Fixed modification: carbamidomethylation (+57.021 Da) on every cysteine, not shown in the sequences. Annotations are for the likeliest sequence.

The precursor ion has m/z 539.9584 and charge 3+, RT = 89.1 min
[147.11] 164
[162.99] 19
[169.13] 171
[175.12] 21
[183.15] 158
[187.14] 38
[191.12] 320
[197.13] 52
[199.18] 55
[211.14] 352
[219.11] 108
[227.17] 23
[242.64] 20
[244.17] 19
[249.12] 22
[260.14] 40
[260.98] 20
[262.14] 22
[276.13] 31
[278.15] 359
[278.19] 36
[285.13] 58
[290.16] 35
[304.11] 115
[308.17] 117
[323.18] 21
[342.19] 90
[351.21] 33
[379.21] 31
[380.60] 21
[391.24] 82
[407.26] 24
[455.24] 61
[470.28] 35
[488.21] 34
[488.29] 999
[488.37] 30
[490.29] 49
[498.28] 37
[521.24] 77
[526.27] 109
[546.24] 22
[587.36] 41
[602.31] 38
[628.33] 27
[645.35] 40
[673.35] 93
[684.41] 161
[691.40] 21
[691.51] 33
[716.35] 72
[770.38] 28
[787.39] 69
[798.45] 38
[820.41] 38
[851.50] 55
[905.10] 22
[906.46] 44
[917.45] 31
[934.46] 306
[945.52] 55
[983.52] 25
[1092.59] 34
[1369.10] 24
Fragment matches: 147.11 y1; 278.15 y2; 391.24 y3; 488.29 y4; 587.36 y5; 684.41 y6; 798.45 y7; 945.52 y8; 1092.59 y9; 219.11 b2; 276.13 b3; 526.27 b5; 673.35 b6; 820.41 b7; 934.46 b8; 260.14 y2-H2O; 470.28 y4-H2O; 191.12 a2; 498.28 a5; 645.35 a6; 906.46 a8; 169.13 int. PV-CO; 183.15 int. PL-CO; 197.13 int. PV; 211.14 int. PL; 285.13 int. HF; 308.17 int. GLH; 342.19 int. PLM; 379.21 int. AGLH; 455.24 int. GLHF
Peptide matches:
1. FAGLHFFNPVPLMK: very strong, 99%
PTMs: none; Formula: C80H116N18O16S; Calculated monoisotopic mass: 1616.8537 Da; Precursor error: -0.2 ppm; Matched intensity: 78%; Cleavages seen: 11 of 13; Residues the ladder does not order: F1-A2, L4-H5

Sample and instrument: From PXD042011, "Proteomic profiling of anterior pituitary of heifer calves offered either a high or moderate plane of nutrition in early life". The sample was taken from Bos taurus. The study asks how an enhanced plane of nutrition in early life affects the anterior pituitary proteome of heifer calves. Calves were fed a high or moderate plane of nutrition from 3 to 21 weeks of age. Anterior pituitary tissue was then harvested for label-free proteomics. Conditions of this sample: material: anterior pituitary; time: 21 weeks of age. Proteolysis was carried out with trypsin. Note that the data were acquired on Q Exactive HF with HCD fragmentation.